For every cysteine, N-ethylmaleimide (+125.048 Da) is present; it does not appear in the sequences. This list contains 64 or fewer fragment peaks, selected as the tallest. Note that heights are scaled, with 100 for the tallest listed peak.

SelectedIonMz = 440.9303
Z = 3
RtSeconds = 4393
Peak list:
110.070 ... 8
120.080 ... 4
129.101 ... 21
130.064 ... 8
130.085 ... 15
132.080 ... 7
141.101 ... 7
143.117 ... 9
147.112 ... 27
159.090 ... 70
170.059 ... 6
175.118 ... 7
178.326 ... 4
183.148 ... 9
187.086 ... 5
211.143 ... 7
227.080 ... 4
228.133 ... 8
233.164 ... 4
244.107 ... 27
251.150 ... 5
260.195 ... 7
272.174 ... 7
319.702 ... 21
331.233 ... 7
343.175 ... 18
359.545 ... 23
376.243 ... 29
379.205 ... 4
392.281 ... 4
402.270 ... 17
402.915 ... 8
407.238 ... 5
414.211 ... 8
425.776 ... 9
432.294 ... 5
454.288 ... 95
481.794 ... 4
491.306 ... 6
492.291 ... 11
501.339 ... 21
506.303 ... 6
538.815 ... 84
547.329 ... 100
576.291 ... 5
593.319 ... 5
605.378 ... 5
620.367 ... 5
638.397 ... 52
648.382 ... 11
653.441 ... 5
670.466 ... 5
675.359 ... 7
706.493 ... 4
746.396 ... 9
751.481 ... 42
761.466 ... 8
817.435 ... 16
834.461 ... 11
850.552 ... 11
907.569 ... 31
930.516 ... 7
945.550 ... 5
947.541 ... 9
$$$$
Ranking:
- GGIWGVIHVAALK, almost certain, 99%
Modified residues: none | Formula: C63H101N17O14 | Monoisotopic mass: 1319.7714 Da | Matched intensity: 74% | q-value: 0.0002 | Residues whose order the peaks leave open: none
Interpreted peaks:
y10++ 547.329
y9++ 454.288
y10-NH3++ 538.815
Imm-W 159.090
y6+ 638.397
y7+ 751.481
y9+ 907.569
y7++ 376.243
int WG 244.107
y1+ 147.112
y1-H2O+ 129.101
y6++ 319.702
y5+ 501.339
int WGV 343.175
y4+ 402.270
y1-NH3+ 130.085
y8+ 850.552
y8++ 425.776
b4+ 414.211
Imm-H 110.070
b3+ 228.133
y11+++ 402.915
y2+ 260.195
y3+ 331.233
int GVIH 407.238
int IH 251.150
int HVAA 379.205

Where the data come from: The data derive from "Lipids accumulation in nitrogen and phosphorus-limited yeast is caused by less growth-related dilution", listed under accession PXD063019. Species listed for the study: Yarrowia lipolytica and Rhodotorula toruloides. Recorded for this sample: strain: IFO0880; material: cells; method: label-free data-dependent acquisition, Orbitrap Fusion Lumos. Digestion was done with trypsin. Fragmentation type: HCD.